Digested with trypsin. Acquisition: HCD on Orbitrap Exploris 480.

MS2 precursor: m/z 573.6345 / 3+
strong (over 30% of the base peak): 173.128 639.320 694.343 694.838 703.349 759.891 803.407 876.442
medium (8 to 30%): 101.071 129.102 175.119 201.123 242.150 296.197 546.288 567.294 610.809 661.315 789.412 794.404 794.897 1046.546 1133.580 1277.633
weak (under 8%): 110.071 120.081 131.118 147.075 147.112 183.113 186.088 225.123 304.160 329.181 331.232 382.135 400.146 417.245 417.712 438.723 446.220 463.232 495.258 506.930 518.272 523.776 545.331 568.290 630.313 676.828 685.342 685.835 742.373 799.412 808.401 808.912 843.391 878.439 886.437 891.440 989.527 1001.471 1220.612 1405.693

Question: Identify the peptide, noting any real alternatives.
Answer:
- ISIQGSSGLSKDEIER (prob. 0.99)

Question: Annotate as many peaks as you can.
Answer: 101.07 imm. Q; 173.13 a2; 175.12 y1; 183.11 b2-H2O; 186.09 int. QG; 201.12 b2; 242.15 int. IQ; 296.20 b3-H2O; 304.16 y2; 329.18 int. SIQ; 417.25 y3; 438.72 y7^2; 506.93 y14^3; 523.78 y9^2; 546.29 y4; 567.29 y10^2; 610.81 y11^2; 630.31 y12-H2O^2; 639.32 y12^2; 661.32 y5; 694.34 y13-H2O^2; 694.84 y13-NH3^2; 703.35 y13^2; 759.89 y14^2; 789.41 y6; 794.40 y15-H2O^2; 794.90 y15-NH3^2; 803.41 y15^2; 876.44 y7; 989.53 y8; 1046.55 y9; 1133.58 y10; 1220.61 y11; 1277.63 y12; 1405.69 y13